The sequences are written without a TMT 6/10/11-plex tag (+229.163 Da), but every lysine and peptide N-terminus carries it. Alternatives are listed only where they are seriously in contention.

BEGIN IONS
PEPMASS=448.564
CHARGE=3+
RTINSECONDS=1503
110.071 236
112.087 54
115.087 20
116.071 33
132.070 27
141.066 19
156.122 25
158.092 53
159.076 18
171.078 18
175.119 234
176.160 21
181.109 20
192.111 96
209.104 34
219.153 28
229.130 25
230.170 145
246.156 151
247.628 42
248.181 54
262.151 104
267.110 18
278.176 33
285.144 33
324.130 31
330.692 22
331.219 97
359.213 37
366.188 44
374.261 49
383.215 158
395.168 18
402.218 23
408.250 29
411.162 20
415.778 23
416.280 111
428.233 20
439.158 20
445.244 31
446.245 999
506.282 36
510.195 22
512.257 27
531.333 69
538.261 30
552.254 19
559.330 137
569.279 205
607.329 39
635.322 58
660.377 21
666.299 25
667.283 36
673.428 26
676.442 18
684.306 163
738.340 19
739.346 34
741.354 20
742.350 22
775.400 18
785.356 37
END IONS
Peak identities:
175.119  y1 +R
246.156  y2 +A
383.215  y3 +H
192.111  y3++
512.257  y4 +E
569.279  y5 +G
285.144  y5++
684.306  y6 +N[Deamidated]
785.356  y7 +T
331.219  b1 +T
446.245  b2 +D
559.330  b3 +L
660.377  b4 +T
775.400  b5 +N[Deamidated]
158.092  y1-NH3
229.130  y2-NH3
366.188  y3-NH3
247.628  y4-H2O++
552.254  y5-NH3
666.299  y6-H2O
667.283  y6-NH3
428.233  b2-H2O
531.333  a3
181.109  int(HA-CO)
209.104  int(HA)
267.110  int(EH)
324.130  int(GEH)
395.168  int(GEHA)
439.158  int(N[Deamidated]GEH)
110.071  immonium H
112.087  immonium R-NH3
230.170  whole tag
Proposed sequence: TDLTN[Deamidated]GEHAR
Conf.: 99%
Calculated mass: 1342.6680 Da
Cleavages seen: 9 of 9
Protein match: Brefeldin A-inhibited guanine nucleotide-exchange protein 2 (ARFGEF2, Q9Y6D5)
Location: 248-257
Species: Homo sapiens
Precursor neutral mass: 1342.670 Da

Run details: The sample comes from Homo sapiens. Sample conditions: strain: HUDEP2; material: cells; mixed conditions: wild type and HBB knockout. The proteins were cleaved with trypsin. Tandem mass spectra were obtained on LTQ Orbitrap by means of HCD fragmentation.